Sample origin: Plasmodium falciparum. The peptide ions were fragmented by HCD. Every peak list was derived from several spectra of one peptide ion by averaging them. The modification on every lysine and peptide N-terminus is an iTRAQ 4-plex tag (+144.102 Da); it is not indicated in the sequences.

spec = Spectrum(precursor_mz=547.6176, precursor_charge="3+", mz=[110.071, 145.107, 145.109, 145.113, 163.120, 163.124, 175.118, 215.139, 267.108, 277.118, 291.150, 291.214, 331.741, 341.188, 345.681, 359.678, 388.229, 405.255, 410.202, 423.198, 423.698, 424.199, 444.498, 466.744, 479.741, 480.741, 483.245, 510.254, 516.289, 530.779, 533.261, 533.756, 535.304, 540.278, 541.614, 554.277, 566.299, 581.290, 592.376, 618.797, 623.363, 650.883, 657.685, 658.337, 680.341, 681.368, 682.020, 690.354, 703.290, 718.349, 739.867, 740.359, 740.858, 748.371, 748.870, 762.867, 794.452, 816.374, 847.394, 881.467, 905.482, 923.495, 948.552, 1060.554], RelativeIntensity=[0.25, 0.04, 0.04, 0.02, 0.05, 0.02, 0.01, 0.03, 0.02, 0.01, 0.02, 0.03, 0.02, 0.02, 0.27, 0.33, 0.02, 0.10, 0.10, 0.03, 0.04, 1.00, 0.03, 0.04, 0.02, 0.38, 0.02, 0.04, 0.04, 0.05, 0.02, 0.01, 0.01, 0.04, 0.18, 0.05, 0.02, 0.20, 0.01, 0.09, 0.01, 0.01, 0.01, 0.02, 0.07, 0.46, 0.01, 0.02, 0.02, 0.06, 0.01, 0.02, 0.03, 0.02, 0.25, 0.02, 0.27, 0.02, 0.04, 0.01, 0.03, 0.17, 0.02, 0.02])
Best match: HNNAHELFENK
ID confidence: 0.99
Runners-up: none found
Molecular formula: C66[13C]6H109N21[15N]2O21; Calculated mass: 1639.8310 Da; Protein's organism: Plasmodium falciparum; Order taken from the database: none
Labelled peaks:
110.071: imm H
145.109: tag ion
267.108: internal-HE
277.118: internal-FE
291.150: b4^2+
291.214: y1
341.188: y4^2+
359.678: b5^2+
388.229: y2-NH3
405.255: y2
424.199: b6^2+
480.741: b7^2+
510.254: b3
516.289: y3-H2O
530.779: y7^2+
541.614: precursor-H2O^3+
554.277: b8^2+
566.299: y8^2+
581.290: b4
618.797: b9^2+
680.341: y10^2+
681.368: y4
690.354: a5
718.349: b5
794.452: y5
847.394: b6
905.482: y6-H2O
923.495: y6
1060.554: y7